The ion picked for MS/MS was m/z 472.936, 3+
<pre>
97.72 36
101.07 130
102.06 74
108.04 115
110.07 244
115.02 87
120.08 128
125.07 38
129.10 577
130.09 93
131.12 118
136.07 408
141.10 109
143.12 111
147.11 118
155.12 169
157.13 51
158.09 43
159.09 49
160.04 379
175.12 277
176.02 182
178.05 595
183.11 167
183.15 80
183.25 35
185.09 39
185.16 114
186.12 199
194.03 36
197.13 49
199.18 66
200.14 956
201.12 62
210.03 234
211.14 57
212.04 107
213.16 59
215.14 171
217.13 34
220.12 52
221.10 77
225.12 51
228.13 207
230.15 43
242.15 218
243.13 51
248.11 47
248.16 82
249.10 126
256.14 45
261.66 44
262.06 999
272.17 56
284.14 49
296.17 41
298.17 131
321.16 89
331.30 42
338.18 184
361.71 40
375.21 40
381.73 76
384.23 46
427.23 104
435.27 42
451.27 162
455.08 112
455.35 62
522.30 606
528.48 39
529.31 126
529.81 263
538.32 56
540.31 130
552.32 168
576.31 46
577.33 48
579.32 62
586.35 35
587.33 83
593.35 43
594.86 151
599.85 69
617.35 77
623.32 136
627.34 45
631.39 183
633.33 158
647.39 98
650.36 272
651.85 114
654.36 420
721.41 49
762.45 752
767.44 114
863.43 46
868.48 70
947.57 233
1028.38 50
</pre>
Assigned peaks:
mz,ion
175.12,y1
338.18,y2
451.27,y3
522.30,y4
650.36,y5
186.12,b2
427.23,b5
540.31,b6
654.36,b7
767.44,b8
158.09,y1-NH3
321.16,y2-NH3
633.33,y5-NH3
101.07,Q immonium
136.07,Y immonium
Top hit: KGPSGINLQAIYR
Conf.: 99%
Formula: C63H105N19O18; Calculated mass: 1415.7885 Da; Bond coverage: 9 of 12; From protein: Uncharacterized methyltransferase At2g41040, chloroplastic (At2g41040, Q0WPT7); Location: 91-103; Taxon: Arabidopsis thaliana; Observed mass: 1415.786 Da; Order taken from the database: K1-G2, P3-G5

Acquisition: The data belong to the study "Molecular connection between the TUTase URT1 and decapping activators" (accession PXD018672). The material is from Arabidopsis thaliana. Proteins were digested with trypsin.